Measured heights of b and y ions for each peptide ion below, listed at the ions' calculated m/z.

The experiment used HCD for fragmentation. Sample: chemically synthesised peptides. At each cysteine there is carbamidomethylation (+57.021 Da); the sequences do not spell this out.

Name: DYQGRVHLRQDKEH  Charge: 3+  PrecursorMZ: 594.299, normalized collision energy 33
156.077: I = 100 "y1"
285.119: I = 7 "y2"
413.214: I = 4 "y3"
563.299: I = 4 "b9++"
627.329: I = 7 "b10++"
684.842: I = 29 "b11++"
687.871: I = 7 "y11++"
748.889: I = 25 "b12++"
813.411: I = 50 "b13++"

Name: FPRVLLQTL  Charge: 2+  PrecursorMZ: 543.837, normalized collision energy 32
132.102: I = 38 "y1"
233.150: I = 61 "y2"
307.195: I = 4 "b5++"
363.737: I = 5 "b6++"
427.766: I = 12 "b7++"
478.290: I = 5 "b8++"
500.298: I = 7 "b4"
613.382: I = 47 "b5"
726.466: I = 90 "b6"
854.525: I = 100 "b7"
939.599: I = 10 "y8"
955.572: I = 11 "b8"

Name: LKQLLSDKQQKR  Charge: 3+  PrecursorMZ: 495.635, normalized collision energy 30
175.119: I = 8 "y1"
242.186: I = 21 "b2"
344.217: I = 21 "y5++"
370.245: I = 10 "b3"
401.730: I = 5 "y6++"
431.272: I = 5 "y3"
445.246: I = 15 "y7++"
501.788: I = 26 "y8++"
558.330: I = 36 "y9++"
559.331: I = 15 "y4"
622.359: I = 100 "y10++"
686.407: I = 23 "y11++"
687.426: I = 15 "y5"
798.472: I = 3 "b7"
889.485: I = 13 "y7"
1002.569: I = 8 "y8"

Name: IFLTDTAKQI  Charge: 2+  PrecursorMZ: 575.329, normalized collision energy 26
132.102: I = 10 "y1"
260.160: I = 10 "y2"
261.160: I = 100 "b2"
374.244: I = 13 "b3"
388.255: I = 12 "y3"
445.253: I = 7 "y8++"
445.753: I = 4 "b8++"
459.293: I = 4 "y4"
475.292: I = 5 "b4"
509.782: I = 9 "b9++"
518.787: I = 4 "y9++"
560.340: I = 10 "y5"
590.318: I = 2 "b5"
675.367: I = 23 "y6"
691.366: I = 3 "b6"
762.403: I = 5 "b7"
776.415: I = 62 "y7"
889.499: I = 98 "y8"
890.498: I = 39 "b8"
1018.557: I = 14 "b9"
1036.567: I = 29 "y9"

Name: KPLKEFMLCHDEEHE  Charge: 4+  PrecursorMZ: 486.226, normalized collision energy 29
148.060: I = 22 "y1"
226.155: I = 2 "b2"
285.119: I = 6 "y2"
298.692: I = 1 "b5++"
339.239: I = 6 "b3"
372.226: I = 2 "b6++"
398.149: I = 6 "y6++"
414.162: I = 2 "y3"
449.510: I = 1 "y10+++"
467.234: I = 2 "b11+++"
467.334: I = 2 "b4"
478.164: I = 10 "y7++"
510.248: I = 2 "b12+++"
534.706: I = 17 "y8++"
543.205: I = 3 "y4"
572.917: I = 4 "y13+++"
596.377: I = 2 "b5"
598.948: I = 2 "b14+++"
600.226: I = 18 "y9++"
605.268: I = 100 "y14+++"
642.833: I = 2 "b10++"
658.231: I = 14 "y5"
673.761: I = 14 "y10++"
738.282: I = 10 "y11++"
795.290: I = 6 "y6"
802.329: I = 20 "y12++"
829.389: I = 2 "b13++"
858.871: I = 7 "y13++"
955.321: I = 4 "y7"
1068.405: I = 2 "y8"

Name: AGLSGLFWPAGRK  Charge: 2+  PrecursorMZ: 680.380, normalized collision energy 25
147.113: I = 3 "y1"
242.150: I = 7 "b3"
303.214: I = 2 "y2"
329.182: I = 9 "b4"
360.235: I = 6 "y3"
386.203: I = 12 "b5"
431.240: I = 1 "y7++"
431.272: I = 4 "y4"
487.782: I = 2 "y8++"
499.287: I = 21 "b6"
516.293: I = 10 "y9++"
528.325: I = 100 "y5"
559.809: I = 31 "y10++"
607.327: I = 4 "b12++"
616.351: I = 13 "y11++"
644.862: I = 11 "y12++"
646.356: I = 18 "b7"
714.405: I = 63 "y6"
832.435: I = 20 "b8"
861.473: I = 73 "y7"
929.488: I = 1 "b9"
974.557: I = 11 "y8"
1031.578: I = 23 "y9"
1118.611: I = 15 "y10"
1213.648: I = 2 "b12"

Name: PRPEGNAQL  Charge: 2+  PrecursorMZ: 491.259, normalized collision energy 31
132.102: I = 19 "y1"
254.161: I = 44 "b2"
260.160: I = 8 "y2"
326.164: I = 47 "b6++"
361.683: I = 56 "b7++"
425.712: I = 28 "b8++"
480.257: I = 12 "b4"
537.278: I = 18 "b5"
651.321: I = 100 "b6"
722.358: I = 89 "b7"
850.417: I = 49 "b8"

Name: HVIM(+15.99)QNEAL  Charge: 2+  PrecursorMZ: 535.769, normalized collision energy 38
132.102: I = 94 "y1"
203.139: I = 58 "y2"
237.135: I = 96 "b2"
249.131: I = 29 "b4++"
313.160: I = 6 "b5++"
350.219: I = 100 "b3"
370.181: I = 14 "b6++"
434.703: I = 42 "b7++"
497.254: I = 100 "b4"
625.313: I = 46 "b5"
739.356: I = 48 "b6"
868.398: I = 37 "b7"
939.435: I = 6 "b8"

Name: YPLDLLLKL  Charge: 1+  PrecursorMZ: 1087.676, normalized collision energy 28
260.197: I = 12 "y2"
373.281: I = 7 "y3"
486.365: I = 7 "y4"
489.234: I = 20 "b4"
599.449: I = 17 "y5"
602.318: I = 40 "b5"
714.476: I = 15 "y6"
715.403: I = 100 "b6"
828.487: I = 80 "b7"
956.582: I = 66 "b8"

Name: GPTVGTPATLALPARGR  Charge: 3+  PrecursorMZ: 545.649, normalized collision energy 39
155.081: I = 40 "b2"
175.119: I = 23 "y1"
232.140: I = 5 "y2"
256.129: I = 38 "b3"
278.669: I = 2 "y5++"
335.211: I = 2 "y6++"
355.198: I = 2 "b4"
370.730: I = 3 "y7++"
427.272: I = 7 "y8++"
459.279: I = 2 "y4"
477.796: I = 11 "y9++"
513.314: I = 12 "y10++"
556.331: I = 28 "y5"
561.841: I = 100 "y11++"
612.365: I = 13 "y12++"
640.875: I = 89 "y13++"
669.415: I = 13 "y6"
690.410: I = 31 "y14++"
740.453: I = 13 "y7"
740.933: I = 22 "y15++"
853.537: I = 9 "y8"
954.584: I = 7 "y9"
1025.621: I = 5 "y10"
1122.674: I = 7 "y11"
1223.722: I = 2 "y12"

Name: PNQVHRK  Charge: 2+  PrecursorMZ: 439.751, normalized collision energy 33
147.113: I = 63 "y1"
212.103: I = 56 "b2"
303.214: I = 21 "y2"
340.162: I = 30 "b3"
391.225: I = 41 "y6++"
440.273: I = 100 "y3"
539.341: I = 59 "y4"
667.400: I = 74 "y5"
781.443: I = 95 "y6"

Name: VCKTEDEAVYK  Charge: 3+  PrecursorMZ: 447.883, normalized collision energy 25
147.113: I = 6 "y1"
260.106: I = 3 "b2"
309.649: I = 1 "b5++"
310.176: I = 12 "y2"
367.163: I = 4 "b6++"
409.245: I = 5 "y3"
431.684: I = 2 "b7++"
467.203: I = 3 "b8++"
480.282: I = 9 "y4"
541.772: I = 18 "y9++"
609.324: I = 6 "y5"
621.787: I = 100 "y10++"
724.351: I = 5 "y6"
853.394: I = 2 "y7"
933.398: I = 5 "b8"
954.441: I = 8 "y8"
1032.467: I = 1 "b9"